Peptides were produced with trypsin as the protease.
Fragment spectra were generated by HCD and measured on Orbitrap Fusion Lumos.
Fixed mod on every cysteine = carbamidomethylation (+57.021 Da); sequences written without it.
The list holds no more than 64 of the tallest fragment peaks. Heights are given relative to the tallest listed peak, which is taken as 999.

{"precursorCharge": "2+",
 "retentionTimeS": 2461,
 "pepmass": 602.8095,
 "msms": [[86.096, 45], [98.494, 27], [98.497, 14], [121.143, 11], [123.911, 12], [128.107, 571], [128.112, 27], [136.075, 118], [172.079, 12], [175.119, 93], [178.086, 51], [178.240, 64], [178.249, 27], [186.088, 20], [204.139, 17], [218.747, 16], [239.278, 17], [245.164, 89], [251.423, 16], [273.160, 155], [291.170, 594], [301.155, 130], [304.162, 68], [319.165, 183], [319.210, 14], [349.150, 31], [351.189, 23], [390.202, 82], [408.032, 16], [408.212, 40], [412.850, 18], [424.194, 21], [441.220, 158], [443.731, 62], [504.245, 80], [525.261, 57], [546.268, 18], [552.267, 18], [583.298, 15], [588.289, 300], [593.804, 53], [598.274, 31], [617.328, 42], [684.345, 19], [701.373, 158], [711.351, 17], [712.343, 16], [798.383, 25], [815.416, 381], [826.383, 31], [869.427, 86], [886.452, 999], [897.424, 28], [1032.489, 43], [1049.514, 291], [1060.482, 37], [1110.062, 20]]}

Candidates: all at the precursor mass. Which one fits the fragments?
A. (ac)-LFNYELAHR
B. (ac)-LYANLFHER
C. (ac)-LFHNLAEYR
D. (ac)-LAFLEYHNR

B.

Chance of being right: 0.85
Explained peaks:
mz,ion
86.096,immonium L/I
128.107,a1
136.075,immonium Y
175.119,y1
186.088,int AN
291.170,a2
301.155,b2-H2O
304.162,y2
319.165,b2
349.150,int YAN
351.189,y5++
390.202,b3
408.212,y6++
424.194,y3-NH3
441.220,y3
443.731,y7++
504.245,b4
525.261,y8++
588.289,y4
593.804,precursor-H2O++
617.328,b5
684.345,y5-NH3
701.373,y5
798.383,y6-NH3
815.416,y6
869.427,y7-NH3
886.452,y7
1032.489,y8-NH3
1049.514,y8